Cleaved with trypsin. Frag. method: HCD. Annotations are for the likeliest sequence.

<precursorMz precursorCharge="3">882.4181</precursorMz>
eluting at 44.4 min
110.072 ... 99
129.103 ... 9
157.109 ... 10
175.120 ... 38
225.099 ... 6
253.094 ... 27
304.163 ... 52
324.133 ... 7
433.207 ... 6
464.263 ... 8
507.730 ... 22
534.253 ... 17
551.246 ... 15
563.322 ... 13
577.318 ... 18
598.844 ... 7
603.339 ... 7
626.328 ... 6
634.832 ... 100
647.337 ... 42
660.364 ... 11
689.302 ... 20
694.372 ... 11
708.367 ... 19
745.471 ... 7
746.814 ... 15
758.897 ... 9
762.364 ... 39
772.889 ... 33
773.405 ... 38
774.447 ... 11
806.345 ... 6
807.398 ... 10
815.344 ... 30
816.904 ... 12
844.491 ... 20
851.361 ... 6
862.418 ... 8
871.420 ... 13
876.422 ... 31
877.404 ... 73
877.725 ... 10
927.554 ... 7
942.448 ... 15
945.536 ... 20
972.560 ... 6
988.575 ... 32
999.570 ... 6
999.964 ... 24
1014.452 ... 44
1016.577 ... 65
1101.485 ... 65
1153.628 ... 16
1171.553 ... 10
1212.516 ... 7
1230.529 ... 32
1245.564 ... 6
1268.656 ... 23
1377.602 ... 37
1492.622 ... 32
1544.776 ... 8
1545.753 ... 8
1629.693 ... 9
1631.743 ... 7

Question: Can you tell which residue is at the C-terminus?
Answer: The residue is arginine (R).

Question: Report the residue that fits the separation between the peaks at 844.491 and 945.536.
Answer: Gap 101.045: threonine (T), residue mass 101.048.

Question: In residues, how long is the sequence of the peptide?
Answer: It contains 22 residues.

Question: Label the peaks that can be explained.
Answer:
y1: 175.120
y2: 304.163
y3: 433.207
y4: 534.253
y5: 647.337
y6: 762.364
y8: 1014.452
y8++: 507.730
y9: 1101.485
y9++: 551.246
y10: 1230.529
y11: 1377.602
y11++: 689.302
y12: 1492.622
y12++: 746.814
y13: 1629.693
y13++: 815.344
b4: 603.339
b5: 660.364
b7: 844.491
b8: 945.536
b9: 1016.577
b10: 1153.628
b10++: 577.318
b11: 1268.656
b11++: 634.832
b12++: 708.367
b13: 1544.776
b13++: 772.889
b16++: 942.448
b17++: 999.964
b20++: 1171.553
y1-H2O: 157.109
y10-H2O: 1212.516
y13-H2O++: 806.345
b8-H2O++: 464.263
b14-H2O++: 807.398
a9: 988.575
prec-H2O+++: 876.422
int(SH): 225.099
int(HD): 253.094
int(AHD): 324.133
H immonium: 110.072

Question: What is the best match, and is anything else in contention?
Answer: RIWFGIATAHDFESHDDITEER
Assignment confidence: 99%

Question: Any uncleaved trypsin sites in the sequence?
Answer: 1 skipped, after R1.

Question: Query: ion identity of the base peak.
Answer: m/z 634.832 is labelled b11++, which refers to the first 11 residues (RIWFGIATAHD), charge 2+.

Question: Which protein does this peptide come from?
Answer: Photosystem I P700 chlorophyll a apoprotein A2 (psaB, P58386), residues 20 to 41; it is shared, with other genes numbering 2.

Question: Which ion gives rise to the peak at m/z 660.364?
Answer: It is b5 at m/z 660.364: the first 5 residues (RIWFG), charge 1+.